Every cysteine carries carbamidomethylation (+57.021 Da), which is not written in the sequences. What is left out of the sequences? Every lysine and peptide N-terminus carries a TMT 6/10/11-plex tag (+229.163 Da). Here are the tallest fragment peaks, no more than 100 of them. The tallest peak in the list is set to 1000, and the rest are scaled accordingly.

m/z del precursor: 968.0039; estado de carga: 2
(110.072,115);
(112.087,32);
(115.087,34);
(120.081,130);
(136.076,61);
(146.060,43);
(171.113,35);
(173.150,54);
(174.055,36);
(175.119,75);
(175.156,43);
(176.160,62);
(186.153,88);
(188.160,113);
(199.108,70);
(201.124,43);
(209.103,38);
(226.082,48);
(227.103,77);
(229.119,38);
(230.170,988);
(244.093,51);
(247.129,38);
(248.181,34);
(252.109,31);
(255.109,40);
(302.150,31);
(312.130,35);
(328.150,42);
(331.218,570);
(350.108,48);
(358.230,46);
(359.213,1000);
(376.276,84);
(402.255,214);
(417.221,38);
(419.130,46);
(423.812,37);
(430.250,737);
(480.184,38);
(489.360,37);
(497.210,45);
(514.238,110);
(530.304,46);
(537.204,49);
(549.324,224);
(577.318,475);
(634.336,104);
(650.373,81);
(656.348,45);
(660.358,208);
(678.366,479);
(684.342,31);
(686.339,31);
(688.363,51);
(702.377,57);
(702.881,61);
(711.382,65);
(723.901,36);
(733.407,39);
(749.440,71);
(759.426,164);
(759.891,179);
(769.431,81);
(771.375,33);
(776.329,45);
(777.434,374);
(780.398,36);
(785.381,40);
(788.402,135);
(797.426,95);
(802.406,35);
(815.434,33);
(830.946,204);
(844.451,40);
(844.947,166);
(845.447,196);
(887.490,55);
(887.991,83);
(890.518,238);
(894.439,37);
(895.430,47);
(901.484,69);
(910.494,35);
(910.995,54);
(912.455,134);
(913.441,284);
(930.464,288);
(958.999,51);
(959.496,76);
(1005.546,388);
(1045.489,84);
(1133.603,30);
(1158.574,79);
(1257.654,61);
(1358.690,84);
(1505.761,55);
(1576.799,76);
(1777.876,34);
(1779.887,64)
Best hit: EAFTVIDQNRDGIID [near certain, 99%]
Formula: C81[13C]4H136N21[15N]O29
Calculated monoisotopic mass: 1933.9948 Da
Error: -0.8 ppm
Share of listed intensity explained: 75%
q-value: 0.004
Precursor neutral mass: 1933.993 Da
Order not fixed by the main ion series: none
Matched peaks:
| m/z | ion |
|---|---|
| 112.087 | imm R-NH3 |
| 120.081 | imm F |
| 171.113 | internal-GI |
| 201.124 | internal-TV |
| 229.119 | y2-H2O |
| 230.170 | tag ion |
| 244.093 | internal-DQ |
| 247.129 | y2 |
| 331.218 | a1 |
| 359.213 | b1 |
| 402.255 | a2 |
| 430.250 | b2 |
| 514.238 | internal-DQNR |
| 549.324 | a3 |
| 577.318 | b3 |
| 650.373 | a4 |
| 660.358 | b4-H2O |
| 678.366 | b4 |
| 688.363 | y6 |
| 702.377 | b10++ |
| 702.881 | b10++ M+1 |
| 749.440 | a5 |
| 759.426 | b5-H2O |
| 759.891 | b11++ |
| 777.434 | b5 |
| 785.381 | y7-NH3 |
| 788.402 | b12++ |
| 802.406 | y7 |
| 844.947 | b13++ |
| 845.447 | b13++ M+1 |
| 890.518 | b6 |
| 901.484 | b14++ |
| 912.455 | y8-H2O |
| 913.441 | y8-NH3 |
| 930.464 | y8 |
| 958.999 | prec-H2O++ |
| 959.496 | prec-NH3++ |
| 1005.546 | b7 |
| 1045.489 | y9 |
| 1133.603 | b8 |
| 1158.574 | y10 |
| 1257.654 | y11 |
| 1358.690 | y12 |
| 1505.761 | y13 |
| 1576.799 | y14 |

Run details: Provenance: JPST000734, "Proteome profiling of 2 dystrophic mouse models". Source organism: Mus musculus. The sample: strain: C57BL/6 background; material: tibialis anterior muscle; health: mixed: healthy and Duchenne muscular dystrophy models; multiplexed genotypes: wild type, mdx, mdx52 (3 mice each); fraction: IEF fraction 07. Proteins were digested with trypsin. The measurements used Q Exactive as the mass spectrometer and HCD for fragmentation.